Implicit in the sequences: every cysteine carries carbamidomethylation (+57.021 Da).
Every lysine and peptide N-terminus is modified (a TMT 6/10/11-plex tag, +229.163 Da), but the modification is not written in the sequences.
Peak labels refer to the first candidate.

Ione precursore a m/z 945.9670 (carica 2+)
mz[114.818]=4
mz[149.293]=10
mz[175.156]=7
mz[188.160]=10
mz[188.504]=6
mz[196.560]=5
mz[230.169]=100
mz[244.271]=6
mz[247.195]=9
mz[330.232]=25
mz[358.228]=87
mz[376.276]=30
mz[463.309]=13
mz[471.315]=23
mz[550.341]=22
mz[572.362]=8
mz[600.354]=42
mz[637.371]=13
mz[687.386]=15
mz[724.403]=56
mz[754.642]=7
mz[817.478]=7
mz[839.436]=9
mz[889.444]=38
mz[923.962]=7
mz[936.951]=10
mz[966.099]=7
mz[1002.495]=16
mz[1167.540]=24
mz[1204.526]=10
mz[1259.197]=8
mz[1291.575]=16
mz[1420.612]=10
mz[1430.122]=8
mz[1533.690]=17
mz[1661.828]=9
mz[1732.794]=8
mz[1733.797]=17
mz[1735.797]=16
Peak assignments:
mz,ion
376.276,y1
463.309,y2
550.341,y3
637.371,y4
724.403,y5
839.436,y6
1002.495,y7
1291.575,y10
1420.612,y11
1533.690,y12
358.228,b1
471.315,b2
600.354,b3
687.386,b4
889.444,b6
1167.540,b8
330.232,a1
572.362,a3
936.951,precursor-H2O++
230.169,intact tag
ID: QIESSDYDSSSSK (firm, 99%)
PTMs: only the fixed ones
Theoretical neutral mass: 1889.9260 Da
Bond coverage: 11 of 12

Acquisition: Organisms in this study: Homo sapiens and Mus musculus. The enzyme used for digestion was trypsin. The fragmentation method was HCD.